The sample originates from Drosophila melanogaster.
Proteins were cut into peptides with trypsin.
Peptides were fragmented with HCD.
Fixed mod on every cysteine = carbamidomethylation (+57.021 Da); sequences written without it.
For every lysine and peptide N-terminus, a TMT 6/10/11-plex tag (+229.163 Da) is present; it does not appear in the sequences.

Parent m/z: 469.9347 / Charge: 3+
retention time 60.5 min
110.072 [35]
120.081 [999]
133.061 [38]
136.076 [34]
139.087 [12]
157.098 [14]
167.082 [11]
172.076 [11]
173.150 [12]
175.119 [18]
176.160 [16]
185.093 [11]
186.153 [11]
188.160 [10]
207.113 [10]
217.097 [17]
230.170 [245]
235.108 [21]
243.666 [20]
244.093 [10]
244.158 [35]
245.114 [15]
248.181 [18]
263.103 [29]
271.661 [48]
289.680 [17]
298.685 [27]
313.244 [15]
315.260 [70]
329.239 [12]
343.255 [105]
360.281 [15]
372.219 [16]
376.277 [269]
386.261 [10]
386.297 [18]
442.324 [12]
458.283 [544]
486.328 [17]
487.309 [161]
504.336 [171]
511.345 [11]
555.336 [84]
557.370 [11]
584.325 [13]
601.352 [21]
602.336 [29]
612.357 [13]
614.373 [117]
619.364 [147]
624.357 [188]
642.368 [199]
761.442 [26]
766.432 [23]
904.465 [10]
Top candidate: IDPSFDQK
Est. probability: 99%
Mods: only the fixed ones
Molecular formula: C58[13C]8H104N12[15N]2O19
Precursor mass error: +0.8 ppm
Precursor neutral mass: 1406.782 Da
Stretches of unproven order: none
Fragment ions: imm. F = 120.08 | b2 = 458.28 | y1 = 376.28 | tag ion = 230.17 | b4 = 642.37 | b4-H2O = 624.36 | y2 = 504.34 | y2-NH3 = 487.31 | y3 = 619.36 | a4 = 614.37 | b1 = 343.26 | b3 = 555.34 | a1 = 315.26 | y2-NH3^2+ = 244.16 | y3-NH3 = 602.34 | FD internal = 263.10 | y4 = 766.43 | SF internal = 235.11 | y3-H2O = 601.35 | SF-H2O internal = 217.10 | y2-H2O = 486.33 | PS-CO internal = 157.10 | PS internal = 185.09 | PS-H2O internal = 167.08 | SF-CO internal = 207.11 | b6 = 904.47 | DQ internal = 244.09